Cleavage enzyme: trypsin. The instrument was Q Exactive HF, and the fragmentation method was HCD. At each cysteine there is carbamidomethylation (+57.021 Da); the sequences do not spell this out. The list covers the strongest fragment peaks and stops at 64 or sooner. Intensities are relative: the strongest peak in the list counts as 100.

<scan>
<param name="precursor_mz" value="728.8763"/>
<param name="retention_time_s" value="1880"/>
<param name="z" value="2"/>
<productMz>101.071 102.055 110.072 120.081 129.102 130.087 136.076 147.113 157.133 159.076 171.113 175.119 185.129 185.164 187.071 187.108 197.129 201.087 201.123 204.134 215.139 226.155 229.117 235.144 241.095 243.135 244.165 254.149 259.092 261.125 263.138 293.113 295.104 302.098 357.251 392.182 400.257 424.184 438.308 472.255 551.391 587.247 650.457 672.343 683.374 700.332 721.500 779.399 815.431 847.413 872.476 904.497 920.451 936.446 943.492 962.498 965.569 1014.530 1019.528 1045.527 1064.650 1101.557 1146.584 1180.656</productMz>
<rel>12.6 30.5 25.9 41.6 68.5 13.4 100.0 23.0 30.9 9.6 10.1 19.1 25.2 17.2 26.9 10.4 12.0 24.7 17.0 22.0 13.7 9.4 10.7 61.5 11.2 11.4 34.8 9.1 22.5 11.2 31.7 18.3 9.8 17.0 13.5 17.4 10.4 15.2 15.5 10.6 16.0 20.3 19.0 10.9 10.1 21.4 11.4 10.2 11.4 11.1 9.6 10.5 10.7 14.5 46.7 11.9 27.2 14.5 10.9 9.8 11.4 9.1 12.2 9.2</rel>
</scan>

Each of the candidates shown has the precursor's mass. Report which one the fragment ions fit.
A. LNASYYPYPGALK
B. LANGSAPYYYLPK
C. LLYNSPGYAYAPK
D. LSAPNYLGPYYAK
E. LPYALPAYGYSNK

Choose B, LANGSAPYYYLPK.

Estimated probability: 99%
Peak assignments:
m/z 129.102: y1-H2O
m/z 130.087: y1-NH3
m/z 136.076: imm(Y)
m/z 147.113: y1
m/z 157.133: a2
m/z 185.129: b2
m/z 226.155: y2-H2O
m/z 244.165: y2
m/z 357.251: y3
m/z 424.184: internal PYY
m/z 472.255: y7²⁺
m/z 587.247: internal PYYY
m/z 672.343: y12²⁺
m/z 683.374: y5
m/z 700.332: internal PYYYL
m/z 943.492: y7
m/z 1014.530: y8
m/z 1101.557: y9